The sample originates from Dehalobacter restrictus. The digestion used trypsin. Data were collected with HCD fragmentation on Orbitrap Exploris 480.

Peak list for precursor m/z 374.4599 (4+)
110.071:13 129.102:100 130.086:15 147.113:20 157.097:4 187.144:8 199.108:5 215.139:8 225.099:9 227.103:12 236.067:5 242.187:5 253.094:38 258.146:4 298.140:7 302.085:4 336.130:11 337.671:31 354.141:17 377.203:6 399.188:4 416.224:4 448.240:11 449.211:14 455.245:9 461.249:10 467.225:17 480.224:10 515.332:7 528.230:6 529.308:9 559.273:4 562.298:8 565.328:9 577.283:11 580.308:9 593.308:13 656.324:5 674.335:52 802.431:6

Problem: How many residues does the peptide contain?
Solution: Its length is 13 residues.

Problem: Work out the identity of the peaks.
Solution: 147.113 [y1] | 377.203 [y3] | 448.240 [y4] | 577.283 [y5] | 674.335 [y6] | 337.671 [y6++] | 802.431 [y7] | 565.328 [y10++] | 461.249 [y12+++] | 467.225 [b4] | 580.308 [b5] | 129.102 [y1-H2O] | 130.086 [y1-NH3] | 258.146 [y2-H2O] | 559.273 [y5-H2O] | 656.324 [y6-H2O] | 449.211 [b4-H2O] | 562.298 [b5-H2O] | 187.144 [int. TL-CO] | 199.108 [int. PE-CO] | 215.139 [int. TL] | 225.099 [int. DH-CO] | 227.103 [int. PE] | 242.187 [int. LK] | 253.094 [int. DH] | 298.140 [int. PEA] | 336.130 [int. DHT-H2O] | 354.141 [int. DHT] | 399.188 [int. PEAT] | 528.230 [int. PEATE] | 110.071 [imm H]

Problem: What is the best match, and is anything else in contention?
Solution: IDHTLLKPEATEK
Match confidence: 0.99

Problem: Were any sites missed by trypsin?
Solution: The peptide contains none.

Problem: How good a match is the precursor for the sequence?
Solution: Taking 374.4595 as the calculated m/z, the error equals +1.0 ppm.

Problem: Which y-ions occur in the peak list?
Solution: y1, y3, y4, y5, y6, y7, y10 and y12.

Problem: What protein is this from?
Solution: Deoxyribose-phosphate aldolase (deoC, A0A857DHH7), residues 7 to 19.